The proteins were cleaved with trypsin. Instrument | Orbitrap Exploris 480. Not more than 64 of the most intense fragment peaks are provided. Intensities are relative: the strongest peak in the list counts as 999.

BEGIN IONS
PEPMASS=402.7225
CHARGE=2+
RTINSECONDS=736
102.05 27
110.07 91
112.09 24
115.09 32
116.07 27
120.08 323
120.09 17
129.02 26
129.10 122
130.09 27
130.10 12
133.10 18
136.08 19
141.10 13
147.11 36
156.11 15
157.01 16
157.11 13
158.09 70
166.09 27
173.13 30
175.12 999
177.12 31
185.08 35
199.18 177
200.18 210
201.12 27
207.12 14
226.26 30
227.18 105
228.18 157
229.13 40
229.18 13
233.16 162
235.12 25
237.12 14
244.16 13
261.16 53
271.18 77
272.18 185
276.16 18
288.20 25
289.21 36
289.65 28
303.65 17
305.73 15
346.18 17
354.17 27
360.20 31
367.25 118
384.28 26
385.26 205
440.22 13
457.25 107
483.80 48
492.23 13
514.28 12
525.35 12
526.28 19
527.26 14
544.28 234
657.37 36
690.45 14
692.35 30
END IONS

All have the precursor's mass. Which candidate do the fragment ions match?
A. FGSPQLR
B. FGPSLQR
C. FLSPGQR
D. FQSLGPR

C
Number of matched b and y ions: 3 for A, 2 for B, 7 for C and 2 for D.

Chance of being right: 0.95
Fragment assignments: 175.12: y1 +R, 360.20: y3 +GQ, 457.25: y4 +P, 229.13: y4++, 544.28: y5 +S, 657.37: y6 +L, 261.16: b2 +FL, 157.11: y1-H2O, 158.09: y1-NH3, 440.22: y4-NH3, 526.28: y5-H2O, 233.16: a2, 173.13: internal LS-CO, 201.12: internal LS, 112.09: immonium R-NH3, 120.08: immonium F